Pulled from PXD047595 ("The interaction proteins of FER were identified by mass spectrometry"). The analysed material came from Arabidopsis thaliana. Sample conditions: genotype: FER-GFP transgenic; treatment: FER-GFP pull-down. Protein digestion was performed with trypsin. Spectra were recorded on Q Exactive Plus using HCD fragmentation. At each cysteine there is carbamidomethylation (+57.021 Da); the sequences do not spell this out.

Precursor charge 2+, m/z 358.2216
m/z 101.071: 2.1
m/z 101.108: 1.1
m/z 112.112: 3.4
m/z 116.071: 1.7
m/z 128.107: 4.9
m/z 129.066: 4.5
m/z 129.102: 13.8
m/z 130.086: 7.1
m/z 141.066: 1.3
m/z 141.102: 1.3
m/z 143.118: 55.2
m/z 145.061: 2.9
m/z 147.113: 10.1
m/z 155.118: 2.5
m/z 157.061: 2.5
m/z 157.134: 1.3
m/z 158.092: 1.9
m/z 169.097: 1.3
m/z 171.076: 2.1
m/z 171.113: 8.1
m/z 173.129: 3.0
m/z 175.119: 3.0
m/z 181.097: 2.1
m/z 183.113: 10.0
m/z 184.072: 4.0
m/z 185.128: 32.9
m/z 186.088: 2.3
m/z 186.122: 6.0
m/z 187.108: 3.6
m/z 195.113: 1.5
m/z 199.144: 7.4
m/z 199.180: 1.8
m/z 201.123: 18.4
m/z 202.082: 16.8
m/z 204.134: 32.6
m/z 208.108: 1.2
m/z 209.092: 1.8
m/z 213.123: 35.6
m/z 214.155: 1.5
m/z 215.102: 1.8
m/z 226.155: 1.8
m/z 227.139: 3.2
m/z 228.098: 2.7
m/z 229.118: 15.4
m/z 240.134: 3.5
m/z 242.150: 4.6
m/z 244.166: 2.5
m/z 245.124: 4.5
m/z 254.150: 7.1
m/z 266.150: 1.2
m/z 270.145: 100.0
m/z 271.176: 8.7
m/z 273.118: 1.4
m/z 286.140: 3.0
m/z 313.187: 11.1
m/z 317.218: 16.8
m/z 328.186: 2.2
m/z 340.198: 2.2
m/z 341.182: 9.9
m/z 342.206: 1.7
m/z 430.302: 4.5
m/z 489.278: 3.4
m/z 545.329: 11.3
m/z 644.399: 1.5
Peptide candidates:
- AVDLLGK 0.98
PTMs: none
Chemical formula: C32H58N8O10
Precursor mass error: +1.5 ppm
Intensity explained: 33%
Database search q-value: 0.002
Precursor neutral mass: 714.429 Da
Order taken from the database: none
Ion assignments: 147.113 [y1], 204.134 [y2], 317.218 [y3], 430.302 [y4], 545.329 [y5], 644.399 [y6], 171.113 [b2], 286.140 [b3], 129.102 [y1-H2O], 130.086 [y1-NH3], 186.122 [y2-H2O], 187.108 [y2-NH3], 143.118 [a2], 328.186 [int. VDL], 101.108 [K immonium]